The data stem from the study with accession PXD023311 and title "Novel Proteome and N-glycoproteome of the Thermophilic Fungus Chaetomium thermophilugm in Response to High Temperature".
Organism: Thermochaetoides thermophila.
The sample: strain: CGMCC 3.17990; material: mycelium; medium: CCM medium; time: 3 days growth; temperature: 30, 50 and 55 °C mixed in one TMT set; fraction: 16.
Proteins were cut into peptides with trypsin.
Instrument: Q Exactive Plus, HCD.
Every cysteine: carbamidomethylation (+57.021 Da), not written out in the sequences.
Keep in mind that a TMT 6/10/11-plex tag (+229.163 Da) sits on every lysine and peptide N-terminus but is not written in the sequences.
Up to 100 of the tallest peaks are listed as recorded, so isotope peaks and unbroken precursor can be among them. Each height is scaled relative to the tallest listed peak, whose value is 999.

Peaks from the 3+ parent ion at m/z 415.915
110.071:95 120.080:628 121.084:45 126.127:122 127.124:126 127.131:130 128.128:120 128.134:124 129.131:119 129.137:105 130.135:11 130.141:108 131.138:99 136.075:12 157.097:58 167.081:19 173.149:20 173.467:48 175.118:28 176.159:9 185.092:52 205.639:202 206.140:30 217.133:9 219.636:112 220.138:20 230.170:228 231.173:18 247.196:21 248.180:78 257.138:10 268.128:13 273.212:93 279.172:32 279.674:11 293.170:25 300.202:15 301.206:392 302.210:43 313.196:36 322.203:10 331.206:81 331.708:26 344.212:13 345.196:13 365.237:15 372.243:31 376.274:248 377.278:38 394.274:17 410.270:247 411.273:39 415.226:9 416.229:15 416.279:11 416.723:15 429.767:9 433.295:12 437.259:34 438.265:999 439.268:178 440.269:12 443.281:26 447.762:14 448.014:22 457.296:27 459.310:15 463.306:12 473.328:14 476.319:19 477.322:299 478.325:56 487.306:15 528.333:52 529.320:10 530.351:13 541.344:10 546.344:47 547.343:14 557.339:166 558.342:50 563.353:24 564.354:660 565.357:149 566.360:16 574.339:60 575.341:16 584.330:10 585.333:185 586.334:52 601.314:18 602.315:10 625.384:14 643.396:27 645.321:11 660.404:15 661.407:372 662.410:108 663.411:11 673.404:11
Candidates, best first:
1. AHFPSTK (0.99)
Modifications: only the fixed ones
Monoisotopic mass: 1244.7283 Da
Intensity explained: 85%
Bond coverage: 6 of 6
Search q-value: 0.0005
Measured neutral mass: 1244.723 Da
Order not fixed by the main ion series: none
Fragment assignments: 438.265 b2, 564.354 y3, 120.080 immonium F, 301.206 b1, 661.407 y4, 477.322 y2, 376.274 y1, 410.270 a2, 230.170 intact tag, 585.333 b3, 439.268 b2 iso1, 557.339 a3, 565.357 y3 iso1, 127.131 tag reporter, 127.124 tag reporter, 128.134 tag reporter, 126.127 tag reporter, 128.128 tag reporter, 129.131 tag reporter, 219.636 b2^2, 130.141 tag reporter, 662.410 y4 iso1, 129.137 tag reporter, 131.138 tag reporter, 110.071 immonium H, 273.212 a1, 331.206 y4^2, 157.097 int. PS-CO, 478.325 y2 iso1, 586.334 b3 iso1, 185.092 int. PS, 558.342 a3 iso1, 546.344 y3-H2O, 121.084 immonium F iso1, 302.210 b1 iso1, 411.273 a2 iso1, 377.278 y1 iso1, 643.396 y4-H2O, 331.708 y4^2 iso1, 293.170 b3^2, 220.138 b2^2 iso1, 167.081 int. PS-H2O, 231.173 intact tag iso1, 566.360 y3 iso2, 459.310 y2-H2O, 547.343 y3-H2O iso1, 440.269 b2 iso2, 130.135 tag reporter, 663.411 y4 iso2, 322.203 y4-H2O^2